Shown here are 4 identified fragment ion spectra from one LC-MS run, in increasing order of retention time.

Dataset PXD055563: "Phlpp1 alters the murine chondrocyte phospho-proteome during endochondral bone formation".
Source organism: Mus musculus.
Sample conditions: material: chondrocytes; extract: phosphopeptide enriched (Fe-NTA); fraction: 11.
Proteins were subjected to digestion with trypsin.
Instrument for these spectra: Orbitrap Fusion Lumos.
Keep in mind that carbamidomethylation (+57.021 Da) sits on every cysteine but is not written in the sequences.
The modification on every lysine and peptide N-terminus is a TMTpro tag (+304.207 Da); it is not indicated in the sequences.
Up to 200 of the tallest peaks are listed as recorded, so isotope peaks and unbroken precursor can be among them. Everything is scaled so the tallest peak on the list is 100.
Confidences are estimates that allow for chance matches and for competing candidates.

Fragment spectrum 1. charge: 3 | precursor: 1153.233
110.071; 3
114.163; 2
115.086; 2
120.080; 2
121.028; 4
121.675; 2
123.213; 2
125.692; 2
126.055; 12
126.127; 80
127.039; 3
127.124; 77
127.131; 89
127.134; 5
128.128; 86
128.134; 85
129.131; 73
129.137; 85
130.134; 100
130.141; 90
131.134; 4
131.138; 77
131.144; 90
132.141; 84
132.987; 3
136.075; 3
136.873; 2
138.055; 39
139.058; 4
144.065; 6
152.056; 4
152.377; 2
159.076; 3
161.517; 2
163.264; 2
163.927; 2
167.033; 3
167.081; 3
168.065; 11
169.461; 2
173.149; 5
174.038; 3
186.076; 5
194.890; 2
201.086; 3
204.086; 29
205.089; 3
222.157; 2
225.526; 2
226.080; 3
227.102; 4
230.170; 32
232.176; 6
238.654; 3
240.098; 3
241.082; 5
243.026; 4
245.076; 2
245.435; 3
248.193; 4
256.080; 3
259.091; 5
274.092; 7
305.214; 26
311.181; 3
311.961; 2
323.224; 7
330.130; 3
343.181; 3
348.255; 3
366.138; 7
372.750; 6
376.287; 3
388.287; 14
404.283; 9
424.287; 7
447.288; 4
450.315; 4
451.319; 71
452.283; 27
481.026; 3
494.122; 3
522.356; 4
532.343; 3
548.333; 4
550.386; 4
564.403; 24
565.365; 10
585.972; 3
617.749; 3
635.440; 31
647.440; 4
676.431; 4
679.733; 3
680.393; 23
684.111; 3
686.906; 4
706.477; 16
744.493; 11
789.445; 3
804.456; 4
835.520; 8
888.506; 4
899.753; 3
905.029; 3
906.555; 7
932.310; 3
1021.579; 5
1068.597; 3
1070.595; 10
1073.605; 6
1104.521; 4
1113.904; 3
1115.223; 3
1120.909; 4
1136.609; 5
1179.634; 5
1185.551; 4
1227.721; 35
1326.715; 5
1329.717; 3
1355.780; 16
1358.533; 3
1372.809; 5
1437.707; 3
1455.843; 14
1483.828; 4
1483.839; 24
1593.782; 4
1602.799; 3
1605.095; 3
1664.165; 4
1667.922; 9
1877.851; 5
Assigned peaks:
m/z 120.08: Imm-F
m/z 126.13: reporter ion
m/z 127.12: reporter ion
m/z 127.13: reporter ion
m/z 127.13: reporter ion
m/z 128.13: reporter ion
m/z 128.13: reporter ion
m/z 129.13: reporter ion
m/z 129.14: reporter ion
m/z 130.13: reporter ion
m/z 130.14: reporter ion
m/z 131.13: reporter ion
m/z 131.14: reporter ion
m/z 131.14: reporter ion
m/z 132.14: reporter ion
m/z 201.09: internal AE
m/z 245.08: internal ED
m/z 305.21: intact tag
m/z 424.29: a1
m/z 451.32: y1
m/z 452.28: b1
m/z 548.33: b4-NH3++
m/z 564.40: y2
m/z 565.37: b2
m/z 635.44: y3
m/z 680.39: b3
m/z 706.48: y4
m/z 804.46: internal KDQQ
m/z 835.52: y5
m/z 906.56: y6
m/z 1021.58: y7
m/z 1136.61: y8
m/z 1227.72: b5
m/z 1355.78: b6
m/z 1437.71: y11
m/z 1455.84: a7
m/z 1483.84: b7
m/z 1667.92: b9
Interpretation: FIDKDQQPSGS(ph)EGEDDDAEAALK
Posterior probability: 90%
Alternatives: FIDKDQQPS(ph)GSEGEDDDAEAALK, 10%

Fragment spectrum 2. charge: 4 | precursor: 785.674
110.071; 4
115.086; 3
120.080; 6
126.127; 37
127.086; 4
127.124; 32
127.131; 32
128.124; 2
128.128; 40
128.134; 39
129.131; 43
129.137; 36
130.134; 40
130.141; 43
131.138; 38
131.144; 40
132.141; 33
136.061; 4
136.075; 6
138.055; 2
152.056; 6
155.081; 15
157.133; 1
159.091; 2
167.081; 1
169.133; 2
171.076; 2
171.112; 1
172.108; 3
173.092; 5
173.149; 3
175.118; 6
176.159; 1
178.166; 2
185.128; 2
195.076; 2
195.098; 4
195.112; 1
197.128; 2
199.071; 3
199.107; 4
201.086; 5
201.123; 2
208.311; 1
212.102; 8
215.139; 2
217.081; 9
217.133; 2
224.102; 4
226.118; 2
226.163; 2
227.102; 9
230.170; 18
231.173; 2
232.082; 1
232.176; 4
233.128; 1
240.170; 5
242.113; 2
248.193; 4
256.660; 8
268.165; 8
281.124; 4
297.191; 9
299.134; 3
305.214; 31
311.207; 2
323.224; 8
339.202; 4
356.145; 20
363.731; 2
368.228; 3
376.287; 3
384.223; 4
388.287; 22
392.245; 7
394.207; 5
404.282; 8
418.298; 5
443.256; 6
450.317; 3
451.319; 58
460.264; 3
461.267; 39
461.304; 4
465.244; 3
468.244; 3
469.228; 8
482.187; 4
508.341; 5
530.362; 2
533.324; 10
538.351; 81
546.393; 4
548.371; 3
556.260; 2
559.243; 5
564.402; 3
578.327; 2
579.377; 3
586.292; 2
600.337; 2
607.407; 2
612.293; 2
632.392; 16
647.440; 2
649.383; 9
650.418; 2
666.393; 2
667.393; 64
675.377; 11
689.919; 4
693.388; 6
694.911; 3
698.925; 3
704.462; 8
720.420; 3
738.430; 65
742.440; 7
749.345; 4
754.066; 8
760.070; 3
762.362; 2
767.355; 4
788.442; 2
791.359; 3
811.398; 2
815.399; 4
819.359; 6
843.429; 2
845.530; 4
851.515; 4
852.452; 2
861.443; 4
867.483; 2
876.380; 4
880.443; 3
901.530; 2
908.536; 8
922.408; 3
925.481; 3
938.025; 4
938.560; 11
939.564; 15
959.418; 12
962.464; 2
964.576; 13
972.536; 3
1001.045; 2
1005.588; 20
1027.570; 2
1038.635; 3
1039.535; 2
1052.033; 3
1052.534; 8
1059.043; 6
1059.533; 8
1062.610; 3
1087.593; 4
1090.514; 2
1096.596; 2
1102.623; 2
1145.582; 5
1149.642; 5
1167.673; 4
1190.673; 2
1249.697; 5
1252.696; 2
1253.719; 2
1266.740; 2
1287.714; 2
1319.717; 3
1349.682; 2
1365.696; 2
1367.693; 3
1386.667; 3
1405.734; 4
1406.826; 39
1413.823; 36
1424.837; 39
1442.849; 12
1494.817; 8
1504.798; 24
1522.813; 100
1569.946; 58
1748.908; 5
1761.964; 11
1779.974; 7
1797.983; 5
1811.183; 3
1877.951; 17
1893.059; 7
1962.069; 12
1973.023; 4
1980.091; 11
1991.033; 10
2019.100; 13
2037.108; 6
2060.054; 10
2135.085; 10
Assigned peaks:
m/z 126.13: reporter ion
m/z 127.09: internal GP-CO
m/z 127.12: reporter ion
m/z 127.13: reporter ion
m/z 128.12: reporter ion
m/z 128.13: reporter ion
m/z 128.13: reporter ion
m/z 129.13: reporter ion
m/z 129.14: reporter ion
m/z 130.13: reporter ion
m/z 130.14: reporter ion
m/z 131.14: reporter ion
m/z 131.14: reporter ion
m/z 132.14: reporter ion
m/z 136.08: Imm-Y
m/z 155.08: internal GP
m/z 157.13: internal LA-CO
m/z 171.11: internal GL
m/z 173.09: internal AE-CO
m/z 185.13: internal LA
m/z 197.13: internal TL-H2O
m/z 199.07: internal ES-H2O
m/z 199.11: internal PE-CO
m/z 201.09: internal AE
m/z 201.12: internal IS
m/z 212.10: internal GPG
m/z 215.14: internal TL
m/z 217.08: internal ES
m/z 224.10: internal SGP-H2O
m/z 226.16: y1++
m/z 227.10: internal PE
m/z 242.11: internal SGP
m/z 268.17: internal PGL
m/z 299.13: internal SGPG
m/z 305.21: intact tag
m/z 339.20: internal PGLA
m/z 356.15: internal PEE
m/z 392.25: b1
m/z 451.32: y1
m/z 461.27: b2-H3PO4
m/z 468.24: internal PGLAE
m/z 469.23: internal PEEI
m/z 530.36: internal KP
m/z 538.35: y2
m/z 546.39: internal LK
m/z 556.26: internal PEEIS
m/z 559.24: b2
m/z 647.44: internal TLK
m/z 649.38: y3-H2O
m/z 667.39: y3
m/z 704.46: internal GTLK
m/z 720.42: y4-H2O
m/z 738.43: y4
m/z 788.44: internal KPEE
m/z 791.36: a4
m/z 819.36: b4
m/z 851.52: y5
m/z 876.38: b5
m/z 908.54: y6
m/z 959.42: b6-H2O
m/z 964.58: internal PYGTLK
m/z 1005.59: y7
m/z 1039.54: b13++
m/z 1059.04: b14-H2O++
m/z 1062.61: y8
m/z 1090.51: b7
m/z 1149.64: y9
m/z 1424.84: b8-H3PO4
m/z 1494.82: a8
m/z 1504.80: b8-H2O
m/z 1522.81: b8
m/z 1748.91: b10
m/z 1779.97: b11-H3PO4
m/z 1877.95: b11
m/z 1893.06: b12-H3PO4
m/z 1973.02: b12-H2O
m/z 1980.09: b13-H3PO4
m/z 1991.03: b12
m/z 2037.11: b14-H3PO4
m/z 2060.05: b13-H2O
m/z 2135.09: b14
Interpretation: SS(ph)PYGTLKPEEISGPGLAESK
Posterior probability: 98%

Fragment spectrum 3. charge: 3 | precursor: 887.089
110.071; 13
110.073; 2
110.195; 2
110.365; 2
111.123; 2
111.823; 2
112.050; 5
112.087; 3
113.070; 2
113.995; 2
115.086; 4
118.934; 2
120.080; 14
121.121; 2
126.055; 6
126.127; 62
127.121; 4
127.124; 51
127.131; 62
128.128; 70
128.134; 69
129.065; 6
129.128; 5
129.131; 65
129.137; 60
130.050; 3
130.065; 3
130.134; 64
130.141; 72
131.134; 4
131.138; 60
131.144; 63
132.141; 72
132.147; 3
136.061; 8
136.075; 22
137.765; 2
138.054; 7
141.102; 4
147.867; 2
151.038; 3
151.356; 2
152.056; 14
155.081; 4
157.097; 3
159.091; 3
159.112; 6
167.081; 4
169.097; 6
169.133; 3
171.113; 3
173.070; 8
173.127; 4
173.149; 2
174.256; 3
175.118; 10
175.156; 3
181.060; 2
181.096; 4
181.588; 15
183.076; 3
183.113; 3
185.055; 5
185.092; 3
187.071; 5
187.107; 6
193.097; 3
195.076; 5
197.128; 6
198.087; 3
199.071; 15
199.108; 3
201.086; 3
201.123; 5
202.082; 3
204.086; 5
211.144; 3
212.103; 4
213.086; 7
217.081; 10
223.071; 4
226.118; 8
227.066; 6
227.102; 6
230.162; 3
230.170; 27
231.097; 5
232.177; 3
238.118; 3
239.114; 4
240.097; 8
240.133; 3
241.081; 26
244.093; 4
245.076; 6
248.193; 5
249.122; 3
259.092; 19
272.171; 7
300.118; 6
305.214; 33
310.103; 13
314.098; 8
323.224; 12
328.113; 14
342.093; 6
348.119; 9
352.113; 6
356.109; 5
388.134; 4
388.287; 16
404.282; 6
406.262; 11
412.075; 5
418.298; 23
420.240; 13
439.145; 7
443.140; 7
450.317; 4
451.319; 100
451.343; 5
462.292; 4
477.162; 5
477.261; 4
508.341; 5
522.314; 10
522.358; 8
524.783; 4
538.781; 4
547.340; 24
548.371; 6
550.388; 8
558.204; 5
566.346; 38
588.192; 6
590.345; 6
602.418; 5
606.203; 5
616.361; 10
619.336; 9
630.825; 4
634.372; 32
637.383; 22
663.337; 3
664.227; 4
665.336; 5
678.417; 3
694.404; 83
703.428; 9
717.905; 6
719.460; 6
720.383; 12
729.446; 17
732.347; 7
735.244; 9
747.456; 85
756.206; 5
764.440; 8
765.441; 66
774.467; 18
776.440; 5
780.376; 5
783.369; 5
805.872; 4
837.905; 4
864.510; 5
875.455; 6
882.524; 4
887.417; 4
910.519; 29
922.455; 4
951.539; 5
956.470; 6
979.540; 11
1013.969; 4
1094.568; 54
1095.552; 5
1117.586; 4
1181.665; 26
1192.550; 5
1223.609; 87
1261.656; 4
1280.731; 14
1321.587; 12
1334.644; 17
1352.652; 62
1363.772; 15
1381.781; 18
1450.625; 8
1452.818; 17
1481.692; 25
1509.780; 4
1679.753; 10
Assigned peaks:
m/z 126.13: reporter ion
m/z 127.12: reporter ion
m/z 127.12: reporter ion
m/z 127.13: reporter ion
m/z 128.13: reporter ion
m/z 128.13: reporter ion
m/z 129.07: internal AG
m/z 129.13: reporter ion
m/z 129.13: reporter ion
m/z 129.14: reporter ion
m/z 130.13: reporter ion
m/z 130.14: reporter ion
m/z 131.13: reporter ion
m/z 131.14: reporter ion
m/z 131.14: reporter ion
m/z 132.14: reporter ion
m/z 132.15: reporter ion
m/z 136.08: Imm-Y
m/z 159.11: internal SV-CO
m/z 169.10: internal SV-H2O
m/z 171.11: internal VA
m/z 173.13: internal SL-CO
m/z 183.11: internal SL-H2O
m/z 187.07: internal AD
m/z 187.11: internal SV
m/z 199.07: internal ES-H2O
m/z 201.12: internal SL
m/z 217.08: internal ES
m/z 227.07: internal DE-H2O
m/z 231.10: internal EE-CO
m/z 241.08: internal EE-H2O
m/z 244.09: internal GAD
m/z 245.08: internal DE
m/z 259.09: internal EE
m/z 305.21: intact tag
m/z 388.13: internal EEE
m/z 412.08: internal S(ph)DE
m/z 418.30: b1
m/z 451.32: y1
m/z 547.34: b2
m/z 566.35: y2
m/z 616.36: b3-H2O
m/z 634.37: b3
m/z 637.38: y3
m/z 694.40: y4
m/z 719.46: a4
m/z 729.45: b4-H2O
m/z 747.46: b4
m/z 765.44: y5
m/z 864.51: y6
m/z 882.52: a5
m/z 910.52: b5
m/z 951.54: y7
m/z 979.54: b6-H3PO4
m/z 1094.57: b7-H3PO4
m/z 1192.55: b7
m/z 1223.61: b8-H3PO4
m/z 1321.59: b8
m/z 1352.65: b9-H3PO4
m/z 1450.63: b9
m/z 1481.69: b10-H3PO4
Interpretation: LESLYS(ph)DEEEESVAGADK
Posterior probability: 99%

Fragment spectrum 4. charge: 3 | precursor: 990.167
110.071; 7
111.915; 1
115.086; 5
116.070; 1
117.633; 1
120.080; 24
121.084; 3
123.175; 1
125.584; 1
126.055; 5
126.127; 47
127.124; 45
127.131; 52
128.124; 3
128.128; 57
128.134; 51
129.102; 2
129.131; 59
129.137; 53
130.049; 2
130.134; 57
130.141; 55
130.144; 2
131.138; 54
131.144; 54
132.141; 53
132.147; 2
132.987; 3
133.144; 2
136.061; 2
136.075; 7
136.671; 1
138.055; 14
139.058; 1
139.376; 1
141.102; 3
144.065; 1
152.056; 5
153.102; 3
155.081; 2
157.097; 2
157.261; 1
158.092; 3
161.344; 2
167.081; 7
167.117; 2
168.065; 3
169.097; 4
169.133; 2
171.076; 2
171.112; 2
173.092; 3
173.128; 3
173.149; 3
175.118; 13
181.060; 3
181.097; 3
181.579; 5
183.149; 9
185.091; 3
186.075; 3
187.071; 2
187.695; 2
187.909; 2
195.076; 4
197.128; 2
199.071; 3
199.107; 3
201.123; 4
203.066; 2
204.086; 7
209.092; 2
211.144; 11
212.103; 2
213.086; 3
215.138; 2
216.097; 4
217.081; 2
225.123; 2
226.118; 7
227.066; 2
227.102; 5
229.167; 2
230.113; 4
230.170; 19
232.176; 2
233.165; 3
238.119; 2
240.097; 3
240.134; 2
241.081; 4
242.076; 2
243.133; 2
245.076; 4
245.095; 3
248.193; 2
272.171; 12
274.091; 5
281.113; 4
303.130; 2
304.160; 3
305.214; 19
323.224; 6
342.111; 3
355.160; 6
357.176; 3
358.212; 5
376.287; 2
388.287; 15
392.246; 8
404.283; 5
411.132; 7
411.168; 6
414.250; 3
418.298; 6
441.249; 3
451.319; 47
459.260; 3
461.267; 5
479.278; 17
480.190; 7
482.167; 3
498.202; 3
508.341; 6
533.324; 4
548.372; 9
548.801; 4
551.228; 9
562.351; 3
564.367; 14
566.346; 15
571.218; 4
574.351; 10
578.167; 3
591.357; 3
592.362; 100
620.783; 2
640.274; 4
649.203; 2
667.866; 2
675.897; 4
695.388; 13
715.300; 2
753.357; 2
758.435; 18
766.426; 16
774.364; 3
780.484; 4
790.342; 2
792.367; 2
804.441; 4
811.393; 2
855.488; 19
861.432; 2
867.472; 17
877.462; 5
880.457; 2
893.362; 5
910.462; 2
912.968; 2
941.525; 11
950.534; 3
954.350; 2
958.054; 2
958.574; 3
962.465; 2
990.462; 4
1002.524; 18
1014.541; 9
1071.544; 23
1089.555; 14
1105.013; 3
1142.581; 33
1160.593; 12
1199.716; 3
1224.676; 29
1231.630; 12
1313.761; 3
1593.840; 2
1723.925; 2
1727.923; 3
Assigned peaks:
m/z 120.08: Imm-F
m/z 121.08: Imm-F isotope
m/z 126.13: reporter ion
m/z 127.12: reporter ion
m/z 127.13: reporter ion
m/z 128.12: reporter ion
m/z 128.13: reporter ion
m/z 128.13: reporter ion
m/z 129.13: reporter ion
m/z 129.14: reporter ion
m/z 130.13: reporter ion
m/z 130.14: reporter ion
m/z 130.14: reporter ion
m/z 131.14: reporter ion
m/z 131.14: reporter ion
m/z 132.14: reporter ion
m/z 132.15: reporter ion
m/z 133.14: reporter ion
m/z 155.08: internal TA-H2O
m/z 173.09: internal TA
m/z 173.13: internal SL-CO
m/z 183.15: internal LP-CO
m/z 201.12: internal SL
m/z 211.14: internal LP
m/z 212.10: internal SAA-H2O
m/z 216.10: internal SQ
m/z 217.08: internal ED-CO
m/z 226.12: internal QP
m/z 227.07: internal ED-H2O
m/z 230.11: internal SAA
m/z 245.08: internal ED
m/z 245.10: internal PM(ox)
m/z 303.13: internal SSQ
m/z 305.21: intact tag
m/z 358.21: internal PLF
m/z 392.25: b1
m/z 451.32: y1
m/z 459.26: internal PLFT
m/z 461.27: b2-H2O
m/z 479.28: b2
m/z 564.37: a3
m/z 566.35: y2
m/z 574.35: b3-H2O
m/z 592.36: b3
m/z 667.87: y9-H2O++
m/z 695.39: y3
m/z 758.44: b5-H3PO4
m/z 766.43: y4
m/z 855.49: b6-H3PO4
m/z 867.47: y5
m/z 1002.52: b7-H3PO4
m/z 1014.54: y6
m/z 1089.56: b8-H3PO4
m/z 1160.59: b9-H3PO4
m/z 1224.68: y8
m/z 1231.63: b10-H3PO4
Interpretation: SSLPS(ph)PM(ox)SAALSSQPLFTAEDK
Posterior probability: 98%